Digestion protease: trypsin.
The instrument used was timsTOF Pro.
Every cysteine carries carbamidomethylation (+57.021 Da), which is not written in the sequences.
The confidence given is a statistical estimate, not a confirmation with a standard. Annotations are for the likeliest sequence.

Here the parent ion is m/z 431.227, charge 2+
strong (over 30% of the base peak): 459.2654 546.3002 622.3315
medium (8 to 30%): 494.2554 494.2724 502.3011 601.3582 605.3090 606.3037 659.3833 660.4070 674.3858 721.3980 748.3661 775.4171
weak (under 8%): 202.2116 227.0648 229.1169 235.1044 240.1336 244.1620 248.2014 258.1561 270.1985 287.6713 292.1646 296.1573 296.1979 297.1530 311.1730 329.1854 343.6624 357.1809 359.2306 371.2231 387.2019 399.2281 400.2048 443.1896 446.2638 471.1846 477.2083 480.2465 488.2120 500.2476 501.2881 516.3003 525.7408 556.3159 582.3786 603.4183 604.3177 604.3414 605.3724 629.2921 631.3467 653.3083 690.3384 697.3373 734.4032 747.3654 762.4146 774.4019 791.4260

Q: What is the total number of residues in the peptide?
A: Peptide length = 8 residues.

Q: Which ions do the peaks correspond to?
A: 546.3002 -> y5 | 459.2654 -> y4 | 659.3833 -> y6 | 774.4019 -> y7

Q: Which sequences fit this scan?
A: SDLSGLNR
Probability: 95%

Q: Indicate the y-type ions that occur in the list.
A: y4, y5, y6 and y7.

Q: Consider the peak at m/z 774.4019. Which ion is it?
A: The signal at m/z 774.4019 is annotated y7: the last 7 residues (DLSGLNR), charge 1+.

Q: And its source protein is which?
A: Protein atp11, mitochondrial (atp11, P87127), residues 101 to 108.